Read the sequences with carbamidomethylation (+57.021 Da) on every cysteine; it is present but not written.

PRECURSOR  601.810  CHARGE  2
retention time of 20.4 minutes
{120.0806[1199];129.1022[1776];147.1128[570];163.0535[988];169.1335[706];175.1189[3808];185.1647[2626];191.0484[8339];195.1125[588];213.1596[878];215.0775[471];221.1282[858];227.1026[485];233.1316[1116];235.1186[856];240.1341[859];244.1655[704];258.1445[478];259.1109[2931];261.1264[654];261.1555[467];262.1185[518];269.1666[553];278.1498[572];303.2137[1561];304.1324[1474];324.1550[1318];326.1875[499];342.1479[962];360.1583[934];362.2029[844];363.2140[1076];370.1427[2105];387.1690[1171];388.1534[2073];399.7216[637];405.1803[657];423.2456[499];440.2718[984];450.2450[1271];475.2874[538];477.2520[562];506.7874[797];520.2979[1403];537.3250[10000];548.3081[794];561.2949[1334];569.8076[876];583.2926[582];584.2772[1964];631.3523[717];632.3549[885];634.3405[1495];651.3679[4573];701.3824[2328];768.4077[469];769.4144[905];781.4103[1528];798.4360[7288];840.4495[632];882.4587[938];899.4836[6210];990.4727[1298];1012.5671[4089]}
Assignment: [Carbamyl]-M[Oxidation]LTFNPHKR
Probability correct: 99%
Not ruled out: n/a
Modifications: carbamylation on the N-terminus and oxidation on M1
Cleavages seen: 8 of 8
Observed mass: 1201.605 Da
Fragment ions:
120.0806 → imm(F)
163.0535 → a1+
175.1189 → y1+
191.0484 → b1+
235.1186 → internal PH
240.1341 → b2-CH4SO+
262.1185 → internal FN
269.1666 → y4++
303.2137 → y2+
304.1324 → b2+
326.1875 → y5++
363.2140 → internal PHK
387.1690 → b3-H2O+
399.7216 → y6++
405.1803 → b3+
423.2456 → y3-NH3+
440.2718 → y3+
450.2450 → y7++
506.7874 → y8++
520.2979 → y4-NH3+
537.3250 → y4+
569.8076 → parent-CH4SO++
634.3405 → y5-NH3+
651.3679 → y5+
781.4103 → y6-NH3+
798.4360 → y6+
882.4587 → y7-NH3+
899.4836 → y7+
1012.5671 → y8+

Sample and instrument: In terms of species, the sample is from Homo sapiens. Conditions of this sample: clinical group: histologically normal; time: adult; material: natural killer cells; extract: basic reversed-phase peptide fractionation; method: basic reversed-phase fractionation, LTQ Orbitrap Elite; fraction: 21. Peptides were fragmented with HCD.